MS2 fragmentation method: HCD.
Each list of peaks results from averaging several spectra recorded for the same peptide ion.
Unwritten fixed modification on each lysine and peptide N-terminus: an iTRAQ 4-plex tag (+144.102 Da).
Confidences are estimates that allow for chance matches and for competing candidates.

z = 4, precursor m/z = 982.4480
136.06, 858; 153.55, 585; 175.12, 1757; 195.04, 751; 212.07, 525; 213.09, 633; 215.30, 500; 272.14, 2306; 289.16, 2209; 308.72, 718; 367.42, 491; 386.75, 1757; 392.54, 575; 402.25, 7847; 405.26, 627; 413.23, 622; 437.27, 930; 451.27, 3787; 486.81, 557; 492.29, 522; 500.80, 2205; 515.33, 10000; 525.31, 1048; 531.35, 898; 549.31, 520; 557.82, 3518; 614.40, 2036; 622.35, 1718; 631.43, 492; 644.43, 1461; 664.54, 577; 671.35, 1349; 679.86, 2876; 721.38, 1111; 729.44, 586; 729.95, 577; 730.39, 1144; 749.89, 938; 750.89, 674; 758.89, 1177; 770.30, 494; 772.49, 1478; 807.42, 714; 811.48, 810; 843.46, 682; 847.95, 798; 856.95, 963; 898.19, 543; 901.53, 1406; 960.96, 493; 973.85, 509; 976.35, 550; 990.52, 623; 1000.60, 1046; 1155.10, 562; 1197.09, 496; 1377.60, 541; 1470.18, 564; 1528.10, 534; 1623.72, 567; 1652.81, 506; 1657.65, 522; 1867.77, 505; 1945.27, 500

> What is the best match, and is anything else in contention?
KNIQEVNEDTGPVNEQS[Phospho]DDDNNNNM[Oxidation]NVIINR
Confidence: good, 95%
Alternatives: KNIQEVNEDT[Phospho]GPVNEQSDDDNNNNM[Oxidation]NVIINR [speculative, 5%]

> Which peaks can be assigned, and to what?
175.12: y1, 272.14: y2-NH3, 289.16: y2, 386.75: b4^2+, 402.25: y3, 451.27: b5^2+, 492.29: b6-NH3^2+, 500.80: b6^2+, 515.33: y4, 531.35: b2, 549.31: b7-NH3^2+, 557.82: b7^2+, 614.40: y5, 622.35: b8^2+, 644.43: b3, 671.35: b9-NH3^2+, 679.86: b9^2+, 721.38: b10-H2O^2+, 730.39: b10^2+, 749.89: b11-H2O^2+, 758.89: b11^2+, 772.49: b4, 807.42: b12^2+, 811.48: y7-CH4SO, 847.95: b13-H2O^2+, 856.95: b13^2+, 901.53: b5, 1000.60: b6

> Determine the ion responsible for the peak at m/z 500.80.
The peak at m/z 500.80 is the ion b6^2+, which here means the first 6 residues (KNIQEV), charge 2+.

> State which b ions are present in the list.
b2, b3, b4, b5, b6, b7, b8, b9, b10, b11, b12 and b13.

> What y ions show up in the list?
y1, y2, y3, y4 and y5.